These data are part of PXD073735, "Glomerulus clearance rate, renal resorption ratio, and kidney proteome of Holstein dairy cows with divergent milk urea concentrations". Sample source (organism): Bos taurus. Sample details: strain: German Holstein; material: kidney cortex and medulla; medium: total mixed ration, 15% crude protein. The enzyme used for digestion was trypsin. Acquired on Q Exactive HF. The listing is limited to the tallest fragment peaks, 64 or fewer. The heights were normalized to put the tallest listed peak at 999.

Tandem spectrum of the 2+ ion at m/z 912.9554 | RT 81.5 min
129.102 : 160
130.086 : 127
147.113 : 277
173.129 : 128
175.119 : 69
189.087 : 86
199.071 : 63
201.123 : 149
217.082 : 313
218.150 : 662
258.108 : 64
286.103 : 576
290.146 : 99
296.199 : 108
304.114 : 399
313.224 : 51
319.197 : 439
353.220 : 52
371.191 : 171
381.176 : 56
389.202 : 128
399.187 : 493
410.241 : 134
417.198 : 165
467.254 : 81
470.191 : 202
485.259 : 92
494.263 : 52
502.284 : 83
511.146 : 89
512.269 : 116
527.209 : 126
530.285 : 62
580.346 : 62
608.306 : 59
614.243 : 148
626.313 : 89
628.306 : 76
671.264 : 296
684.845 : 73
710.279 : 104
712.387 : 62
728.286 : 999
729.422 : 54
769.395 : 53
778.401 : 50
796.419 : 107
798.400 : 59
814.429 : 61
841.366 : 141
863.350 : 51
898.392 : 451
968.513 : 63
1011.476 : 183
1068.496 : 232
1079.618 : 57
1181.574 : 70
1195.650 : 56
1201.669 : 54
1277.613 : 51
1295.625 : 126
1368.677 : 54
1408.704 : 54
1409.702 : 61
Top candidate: SESILGGLGLGLGGSGC[Trioxidation]TAK
Confidence in the match: probable, 90%
Alternatives: none found
Theoretical neutral mass: 1823.8935 Da | Precursor mass error: +1.5 ppm | Matched intensity: 79% | Cleavages seen: 17 of 19 | Protein: Aldo-keto reductase family 7 member A2 (AKR7A2, A0AAA9S338) | Position in protein: 201-220 | Neutral mass: 1823.896 Da
Fragment ions: 129.102 [y1-H2O]; 130.086 [y1-NH3]; 147.113 [y1]; 189.087 [a2]; 199.071 [b2-H2O]; 201.123 [y2-NH3]; 217.082 [b2]; 218.150 [y2]; 286.103 [b3-H2O]; 304.114 [b3]; 319.197 [y3]; 389.202 [a4]; 399.187 [b4-H2O]; 417.198 [b4]; 470.191 [y4]; 502.284 [a5]; 512.269 [b5-H2O]; 527.209 [y5]; 530.285 [b5]; 614.243 [y6]; 626.313 [b7-H2O]; 671.264 [y7]; 710.279 [y8-H2O]; 728.286 [y8]; 796.419 [b9-H2O]; 814.429 [b9]; 841.366 [y9]; 898.392 [y10]; 1011.476 [y11]; 1068.496 [y12]; 1079.618 [b12-H2O]; 1181.574 [y13]; 1277.613 [y15-H2O]; 1295.625 [y15]; 1408.704 [y16]; 1409.702 [y16 isotope]